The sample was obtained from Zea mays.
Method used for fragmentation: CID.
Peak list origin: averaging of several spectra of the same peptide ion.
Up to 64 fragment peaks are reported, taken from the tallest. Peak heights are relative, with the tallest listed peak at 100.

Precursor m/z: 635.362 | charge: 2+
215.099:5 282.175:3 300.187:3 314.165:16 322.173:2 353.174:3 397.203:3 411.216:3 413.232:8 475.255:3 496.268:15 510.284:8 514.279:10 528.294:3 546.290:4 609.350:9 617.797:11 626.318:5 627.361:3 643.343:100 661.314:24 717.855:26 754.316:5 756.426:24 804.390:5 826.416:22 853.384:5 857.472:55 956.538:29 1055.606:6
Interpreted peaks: 215.10 [b(2)], 282.18 [int. LPA], 300.19 [int. VVT], 314.17 [b(3)], 322.17 [y(7)²⁺], 413.23 [b(4)], 475.26 [y(5)], 496.27 [b(5)-H2O], 514.28 [b(5)], 546.29 [y(6)], 609.35 [b(6)-H2O], 626.32 [y(7)-NH3], 627.36 [b(6)], 643.34 [y(7)], 756.43 [y(8)], 857.47 [y(9)], 956.54 [y(10)], 1055.61 [y(11)]
Proposed sequence: DVVVTLPAGATAR
ID confidence: very high
Lower-ranked matches: none
Mods: none
Elemental formula: C55H96N16O18
Bonds covered: 7 of 12